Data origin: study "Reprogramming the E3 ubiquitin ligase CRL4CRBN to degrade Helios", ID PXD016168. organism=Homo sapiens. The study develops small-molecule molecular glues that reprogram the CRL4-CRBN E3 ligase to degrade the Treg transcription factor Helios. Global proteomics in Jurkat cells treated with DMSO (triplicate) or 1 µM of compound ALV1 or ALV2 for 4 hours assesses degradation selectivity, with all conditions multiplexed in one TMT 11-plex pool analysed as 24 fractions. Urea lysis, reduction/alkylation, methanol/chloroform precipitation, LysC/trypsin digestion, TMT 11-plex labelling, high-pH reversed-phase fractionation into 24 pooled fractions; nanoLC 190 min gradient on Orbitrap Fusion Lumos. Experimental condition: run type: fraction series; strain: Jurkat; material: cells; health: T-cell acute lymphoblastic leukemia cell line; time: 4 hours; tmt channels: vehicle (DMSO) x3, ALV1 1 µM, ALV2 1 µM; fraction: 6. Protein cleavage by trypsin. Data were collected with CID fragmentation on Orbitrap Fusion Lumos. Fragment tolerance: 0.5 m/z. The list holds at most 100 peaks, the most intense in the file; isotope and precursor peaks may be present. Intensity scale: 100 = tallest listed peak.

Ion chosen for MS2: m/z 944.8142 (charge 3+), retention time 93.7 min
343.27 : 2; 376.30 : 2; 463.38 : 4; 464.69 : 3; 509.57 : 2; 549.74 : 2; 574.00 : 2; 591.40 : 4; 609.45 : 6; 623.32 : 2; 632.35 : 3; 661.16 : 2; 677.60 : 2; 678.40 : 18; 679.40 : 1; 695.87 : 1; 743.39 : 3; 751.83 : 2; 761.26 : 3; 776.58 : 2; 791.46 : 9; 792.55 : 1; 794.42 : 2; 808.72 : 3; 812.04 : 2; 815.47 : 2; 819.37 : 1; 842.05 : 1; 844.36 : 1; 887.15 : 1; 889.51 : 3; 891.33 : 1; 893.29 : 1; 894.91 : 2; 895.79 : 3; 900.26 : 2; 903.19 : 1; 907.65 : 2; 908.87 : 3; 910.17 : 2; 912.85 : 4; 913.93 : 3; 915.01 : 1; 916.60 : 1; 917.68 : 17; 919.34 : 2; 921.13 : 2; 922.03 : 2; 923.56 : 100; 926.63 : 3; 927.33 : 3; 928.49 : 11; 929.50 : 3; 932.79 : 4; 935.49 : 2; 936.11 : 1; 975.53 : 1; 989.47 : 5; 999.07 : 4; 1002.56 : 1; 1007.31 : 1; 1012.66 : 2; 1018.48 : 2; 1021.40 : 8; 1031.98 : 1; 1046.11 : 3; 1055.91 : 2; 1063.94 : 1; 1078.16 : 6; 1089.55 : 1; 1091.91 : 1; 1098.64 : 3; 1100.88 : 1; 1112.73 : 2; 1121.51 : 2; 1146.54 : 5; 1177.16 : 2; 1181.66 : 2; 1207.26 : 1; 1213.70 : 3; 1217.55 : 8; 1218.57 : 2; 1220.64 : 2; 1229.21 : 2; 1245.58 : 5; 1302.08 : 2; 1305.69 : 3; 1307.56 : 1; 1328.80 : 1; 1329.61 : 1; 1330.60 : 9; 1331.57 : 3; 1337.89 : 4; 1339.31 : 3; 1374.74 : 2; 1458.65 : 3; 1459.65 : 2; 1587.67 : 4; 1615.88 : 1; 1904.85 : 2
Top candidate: (tmt)-IC(cam)EEQEQALQEM(ox)GLHLSQSK(tmt) 99%
PTMs: a TMT 6/10/11-plex tag on the N-terminus, carbamidomethylation on C2, oxidation on M12 and a TMT 6/10/11-plex tag on K20
Elemental formula: C113[13C]8H200N30[15N]2O41S2
Precursor error: +0.3 ppm
Share of listed intensity explained: 33%
Bonds covered: 15 of 19
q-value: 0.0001
Protein's organism: Homo sapiens
Neutral mass: 2831.421 Da
Order not fixed by the main ion series: I1-E3, E6-Q7, G13-L14
Peak labels:
* 376.30 = y1
* 463.38 = y2
* 591.40 = y3
* 678.40 = y4
* 791.46 = y5
* 928.49 = y6
* 464.69 = y6(2+)
* 1098.64 = y8
* 623.32 = y9(2+)
* 1374.74 = y10
* 1615.88 = y12
* 632.35 = b3
* 761.26 = b4
* 889.51 = b5
* 1146.54 = b7
* 1217.55 = b8
* 1330.60 = b9
* 1458.65 = b10
* 1587.67 = b11
* 1904.85 = b14
* 1021.40 = b15(2+)
* 1078.16 = b16(2+)
* 1121.51 = b17(2+)
* 1229.21 = b19(2+)
* 679.40 = y4 M+1
* 792.55 = y5 M+1
* 929.50 = y6 M+1
* 1218.57 = b8 M+1
* 1331.57 = b9 M+1
* 1459.65 = b10 M+1